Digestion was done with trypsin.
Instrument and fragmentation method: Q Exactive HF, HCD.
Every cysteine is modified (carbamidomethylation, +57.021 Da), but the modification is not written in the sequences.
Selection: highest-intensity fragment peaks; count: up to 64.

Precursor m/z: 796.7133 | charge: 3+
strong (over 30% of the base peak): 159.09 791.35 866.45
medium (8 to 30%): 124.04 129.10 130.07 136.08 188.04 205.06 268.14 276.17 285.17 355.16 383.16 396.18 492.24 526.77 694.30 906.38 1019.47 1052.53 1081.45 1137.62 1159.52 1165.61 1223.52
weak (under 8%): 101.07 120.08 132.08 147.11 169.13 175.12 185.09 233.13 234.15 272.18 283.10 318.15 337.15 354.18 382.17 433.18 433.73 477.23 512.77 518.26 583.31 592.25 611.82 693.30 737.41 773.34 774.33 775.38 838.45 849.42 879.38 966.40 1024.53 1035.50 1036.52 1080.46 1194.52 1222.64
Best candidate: QRPGQGLEWIGM[Oxidation]IDPSDSETR 0.99
PTMs: oxidation on M12
Formula: C100H158N30O36S
Cleavages seen: 13 of 20
Peak assignments:
101.07	a1
159.09	imm(W)
175.12	y1
185.09	internal PS
205.06	internal GM[Oxidation]
268.14	b2-NH3
276.17	y2
285.17	b2
318.15	internal IGM[Oxidation]
396.18	y7++
433.18	internal GM[Oxidation]ID
433.73	b8++
492.24	y4
518.26	b9-NH3++
526.77	b9++
583.31	b10++
611.82	b11++
694.30	y6
737.41	b7
773.34	y7-H2O
774.33	y7-NH3
775.38	precursor-CH4SO+++
791.35	y7
838.45	a8
849.42	b8-NH3
866.45	b8
906.38	y8
1019.47	y9
1024.53	a9
1035.50	b9-NH3
1052.53	b9
1137.62	a10
1159.52	y11-CH4SO
1165.61	b10
1222.64	b11
1223.52	y11